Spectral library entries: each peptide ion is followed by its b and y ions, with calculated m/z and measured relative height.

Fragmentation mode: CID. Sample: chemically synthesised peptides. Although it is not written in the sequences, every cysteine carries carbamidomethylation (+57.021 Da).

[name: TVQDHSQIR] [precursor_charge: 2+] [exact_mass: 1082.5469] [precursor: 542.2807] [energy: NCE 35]
mass/charge | RA | label
175.119 | 8.5 | y1
201.123 | 16.3 | b2
288.203 | 10.2 | y2
320.680 | 9.3 | y5²⁺
329.182 | 7.8 | b3
378.193 | 5.5 | y6²⁺
416.262 | 14.2 | y3
442.223 | 100.0 | y7²⁺
444.209 | 13.3 | b4
455.225 | 0.3 | b8²⁺
491.757 | 33.7 | y8²⁺
503.294 | 63.8 | y4
581.268 | 18.6 | b5
640.353 | 64.4 | y5
668.300 | 9.6 | b6
755.379 | 84.3 | y6
796.358 | 9.8 | b7
883.438 | 97.9 | y7
909.442 | 17.3 | b8
$$$$

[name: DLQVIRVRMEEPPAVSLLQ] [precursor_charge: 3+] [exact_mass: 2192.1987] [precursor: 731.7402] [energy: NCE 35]
mass/charge | RA | label
229.118 | 0.1 | b2
260.160 | 4.2 | y2
357.177 | 0.2 | b3
363.219 | 0.1 | b6²⁺
373.245 | 1.1 | y3
456.245 | 0.5 | b4
460.277 | 5.7 | y4
490.804 | 0.6 | b8²⁺
556.324 | 0.4 | b9²⁺
559.345 | 2.2 | y5
569.329 | 0.5 | b5
620.845 | 1.0 | b10²⁺
630.382 | 1.6 | y6
685.361 | 6.3 | y12²⁺
685.366 | 6.3 | b11²⁺
733.893 | 0.2 | b12²⁺
734.895 | 0.1 | y13²⁺
782.419 | 0.6 | b13²⁺
812.946 | 0.5 | y14²⁺
817.938 | 5.1 | b14²⁺
824.488 | 5.6 | y8
824.499 | 5.6 | b7
867.472 | 46.2 | b15²⁺
910.988 | 22.2 | b16²⁺
953.530 | 1.0 | y9
967.530 | 93.6 | b17²⁺
980.600 | 0.7 | b8
983.051 | 0.7 | y17²⁺
1024.072 | 100.0 | b18²⁺
1039.593 | 0.1 | y18²⁺
1082.573 | 0.1 | y10
1111.641 | 0.1 | b9
1213.613 | 0.2 | y11
1240.683 | 0.1 | b10
1369.714 | 0.2 | y12
1369.726 | 0.2 | b11
1466.778 | 0.1 | b12
1624.884 | 0.1 | y14
$$$$

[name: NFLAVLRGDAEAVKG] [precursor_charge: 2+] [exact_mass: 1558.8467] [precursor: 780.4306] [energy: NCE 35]
mass/charge | RA | label
262.119 | 3.3 | b2
303.203 | 3.4 | y3
345.177 | 0.2 | y7²⁺
374.240 | 5.6 | y4
375.203 | 11.1 | b3
436.261 | 0.1 | b8²⁺
446.240 | 5.0 | b4
493.775 | 1.4 | b9²⁺
503.282 | 2.3 | y5
508.280 | 0.7 | y10²⁺
529.293 | 4.8 | b10²⁺
545.308 | 3.3 | b5
574.320 | 22.0 | y6
593.814 | 9.5 | b11²⁺
629.333 | 14.7 | b12²⁺
649.875 | 8.6 | y13²⁺
658.392 | 2.0 | b6
678.867 | 2.6 | b13²⁺
689.346 | 1.4 | y7
723.409 | 2.5 | y14²⁺
742.915 | 4.7 | b14²⁺
746.368 | 5.9 | y8
814.493 | 10.9 | b7
871.515 | 1.9 | b8
902.469 | 5.9 | y9
986.542 | 39.2 | b9
1015.553 | 9.6 | y10
1057.579 | 8.5 | b10
1114.621 | 6.6 | y11
1185.659 | 8.2 | y12
1186.621 | 28.3 | b11
1257.659 | 35.9 | b12
1298.743 | 3.2 | y13
1356.727 | 100.0 | b13
$$$$

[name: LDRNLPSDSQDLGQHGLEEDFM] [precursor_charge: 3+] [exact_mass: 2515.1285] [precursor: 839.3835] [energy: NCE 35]
mass/charge | RA | label
297.127 | 3.5 | y2
355.203 | 0.3 | b6²⁺
385.219 | 0.3 | b3
398.719 | 0.4 | b7²⁺
412.154 | 2.5 | y3
456.233 | 0.1 | b8²⁺
489.205 | 0.2 | y8²⁺
499.262 | 0.7 | b4
499.749 | 0.7 | b9²⁺
541.196 | 2.7 | y4
553.235 | 0.1 | y9²⁺
563.778 | 1.7 | b10²⁺
581.745 | 0.7 | y10²⁺
612.346 | 1.5 | b5
621.291 | 3.8 | b11²⁺
638.287 | 1.4 | y11²⁺
670.239 | 3.8 | y5
677.833 | 7.2 | b12²⁺
695.801 | 0.8 | y12²⁺
706.344 | 2.5 | b13²⁺
709.399 | 1.1 | b6
759.830 | 1.3 | y13²⁺
770.374 | 2.7 | b14²⁺
796.431 | 0.8 | b7
803.346 | 3.2 | y14²⁺
860.860 | 0.7 | y15²⁺
867.414 | 2.1 | b16²⁺
904.376 | 0.3 | y16²⁺
911.458 | 2.4 | b8
923.956 | 35.1 | b17²⁺
952.902 | 1.2 | y17²⁺
977.403 | 3.2 | y8
988.477 | 41.4 | b18²⁺
998.490 | 2.1 | b9
1009.444 | 0.9 | y18²⁺
1052.998 | 41.6 | b19²⁺
1066.465 | 0.5 | y19²⁺
1105.462 | 0.6 | y9
1110.512 | 100.0 | b20²⁺
1126.549 | 3.5 | b10
1144.516 | 0.9 | y20²⁺
1162.483 | 4.9 | y10
1184.046 | 70.8 | b21²⁺
1241.576 | 1.7 | b11
1275.567 | 1.4 | y11
1354.660 | 1.1 | b12
1390.594 | 0.7 | y12
1411.681 | 0.3 | b13
1518.653 | 0.1 | y13
1539.740 | 0.2 | b14
1676.799 | 0.1 | b15
$$$$

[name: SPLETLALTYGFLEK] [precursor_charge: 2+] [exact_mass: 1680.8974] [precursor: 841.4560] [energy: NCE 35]
mass/charge | RA | label
276.155 | 2.6 | y2
298.176 | 3.5 | b3
389.239 | 7.6 | y3
427.219 | 11.7 | b4
429.224 | 0.2 | y7²⁺
485.766 | 0.2 | y8²⁺
521.284 | 0.1 | y9²⁺
528.266 | 7.9 | b5
536.308 | 30.9 | y4
593.329 | 41.4 | y5
628.350 | 0.2 | y11²⁺
641.350 | 23.2 | b6
712.388 | 28.6 | b7
749.414 | 1.8 | y13²⁺
756.393 | 54.9 | y6
797.940 | 5.1 | y14²⁺
825.472 | 31.1 | b8
857.440 | 85.4 | y7
926.519 | 15.2 | b9
970.524 | 80.1 | y8
1041.562 | 100.0 | y9
1089.583 | 5.8 | b10
1146.604 | 14.6 | b11
1154.646 | 31.0 | y10
1255.693 | 38.7 | y11
1293.672 | 8.9 | b12
1384.736 | 14.4 | y12
1406.757 | 6.1 | b13
1497.820 | 4.1 | y13
1535.799 | 8.2 | b14
$$$$

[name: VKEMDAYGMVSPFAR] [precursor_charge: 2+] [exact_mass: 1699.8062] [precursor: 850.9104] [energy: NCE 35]
mass/charge | RA | label
246.156 | 4.6 | y2
357.213 | 12.1 | b3
393.224 | 5.3 | y3
404.213 | 1.6 | y7²⁺
419.194 | 2.1 | b7²⁺
488.254 | 12.0 | b4
490.277 | 34.6 | y4
513.225 | 7.3 | b9²⁺
514.255 | 2.6 | y9²⁺
562.759 | 5.5 | b10²⁺
577.309 | 67.7 | y5
603.281 | 36.9 | b5
606.275 | 7.7 | b11²⁺
607.287 | 5.5 | y11²⁺
674.318 | 19.1 | b6
676.378 | 43.9 | y6
728.336 | 7.5 | b13²⁺
737.329 | 13.3 | y13²⁺
801.376 | 35.6 | y14²⁺
807.418 | 55.2 | y7
837.381 | 54.9 | b7
864.440 | 100.0 | y8
894.403 | 9.8 | b8
1025.443 | 24.4 | b9
1027.503 | 70.5 | y9
1098.540 | 71.5 | y10
1124.511 | 44.0 | b10
1211.543 | 31.1 | b11
1213.567 | 35.6 | y11
1308.596 | 1.1 | b12
1344.608 | 26.5 | y12
1455.665 | 7.6 | b13
1473.650 | 35.1 | y13
1526.702 | 7.9 | b14
$$$$

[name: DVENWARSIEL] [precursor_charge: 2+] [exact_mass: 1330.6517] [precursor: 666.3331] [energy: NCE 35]
mass/charge | RA | label
215.103 | 1.0 | b2
261.145 | 10.5 | y2
309.184 | 0.1 | y5²⁺
344.145 | 1.2 | b3
374.229 | 0.8 | y3
436.206 | 0.7 | b7²⁺
437.743 | 0.1 | y7²⁺
458.188 | 1.6 | b4
461.261 | 2.1 | y4
479.723 | 2.7 | b8²⁺
536.265 | 11.6 | b9²⁺
559.285 | 3.6 | y9²⁺
600.786 | 100.0 | b10²⁺
608.820 | 0.8 | y10²⁺
617.362 | 7.1 | y5
644.267 | 9.6 | b5
688.399 | 9.9 | y6
715.305 | 3.9 | b6
871.406 | 10.4 | b7
874.478 | 2.6 | y7
958.438 | 6.4 | b8
988.521 | 2.7 | y8
1071.522 | 59.5 | b9
1117.564 | 1.3 | y9
1200.564 | 4.1 | b10
$$$$

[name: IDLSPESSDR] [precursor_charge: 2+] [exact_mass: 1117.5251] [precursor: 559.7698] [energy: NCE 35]
mass/charge | RA | label
175.119 | 0.8 | y1
229.118 | 10.5 | b2
290.146 | 0.7 | y2
297.130 | 0.3 | y5²⁺
342.202 | 9.2 | b3
345.656 | 12.4 | y6²⁺
377.178 | 1.9 | y3
389.172 | 1.3 | y7²⁺
429.234 | 26.9 | b4
445.714 | 7.3 | y8²⁺
464.210 | 3.7 | y4
503.228 | 0.7 | y9²⁺
526.287 | 0.7 | b5
593.253 | 1.9 | y5
655.330 | 1.6 | b6
690.305 | 100.0 | y6
742.362 | 0.6 | b7
777.337 | 36.4 | y7
829.394 | 0.3 | b8
890.421 | 27.0 | y8
944.421 | 0.9 | b9
1005.448 | 4.4 | y9
$$$$

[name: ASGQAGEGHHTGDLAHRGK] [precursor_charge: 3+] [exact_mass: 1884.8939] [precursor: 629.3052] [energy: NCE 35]
mass/charge | RA | label
204.134 | 0.2 | y2
216.098 | 0.3 | b3
249.151 | 0.8 | y4²⁺
341.211 | 3.8 | y6²⁺
344.156 | 5.2 | b4
360.235 | 1.0 | y3
398.173 | 2.9 | b9²⁺
415.194 | 6.9 | b5
427.236 | 0.5 | y8²⁺
472.215 | 1.6 | b6
477.759 | 4.7 | y9²⁺
497.294 | 4.7 | y4
517.226 | 2.4 | b11²⁺
546.289 | 7.4 | y10²⁺
568.331 | 4.3 | y5
601.258 | 3.2 | b7
603.250 | 11.9 | b13²⁺
614.818 | 6.9 | y11²⁺
643.329 | 19.9 | y12²⁺
658.279 | 0.7 | b8
659.792 | 3.9 | b14²⁺
681.415 | 7.1 | y6
695.311 | 4.3 | b15²⁺
707.850 | 12.3 | y13²⁺
736.361 | 100.0 | y14²⁺
763.840 | 2.1 | b16²⁺
771.880 | 93.3 | y15²⁺
795.338 | 2.0 | b9
796.442 | 1.5 | y7
835.909 | 7.3 | y16²⁺
841.891 | 4.7 | b17²⁺
853.464 | 3.5 | y8
864.420 | 38.4 | y17²⁺
870.401 | 2.7 | b18²⁺
932.397 | 1.1 | b10
954.512 | 1.6 | y9
1033.445 | 0.1 | b11
1091.570 | 1.3 | y10
1205.493 | 1.8 | b13
1389.614 | 0.1 | b15
$$$$

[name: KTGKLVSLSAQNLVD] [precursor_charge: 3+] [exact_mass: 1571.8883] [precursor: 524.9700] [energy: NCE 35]
mass/charge | RA | label
230.150 | 0.1 | b2
233.113 | 10.2 | y2
264.679 | 0.1 | b5²⁺
287.171 | 0.1 | b3
314.213 | 0.5 | b6²⁺
346.197 | 0.6 | y3
357.729 | 0.2 | b7²⁺
414.271 | 1.2 | b8²⁺
415.266 | 0.3 | b4
460.240 | 2.1 | y4
493.306 | 1.1 | b10²⁺
528.350 | 0.1 | b5
557.335 | 5.4 | b11²⁺
588.299 | 0.6 | y5
614.356 | 10.9 | b12²⁺
627.419 | 0.2 | b6
659.336 | 0.4 | y6
670.898 | 100.0 | b13²⁺
714.451 | 0.5 | b7
720.433 | 50.9 | b14²⁺
722.904 | 0.7 | y14²⁺
746.368 | 0.6 | y7
827.535 | 0.1 | b8
859.452 | 0.1 | y8
914.567 | 0.1 | b9
946.484 | 0.1 | y9
985.604 | 0.1 | b10
1113.663 | 0.1 | b11
$$$$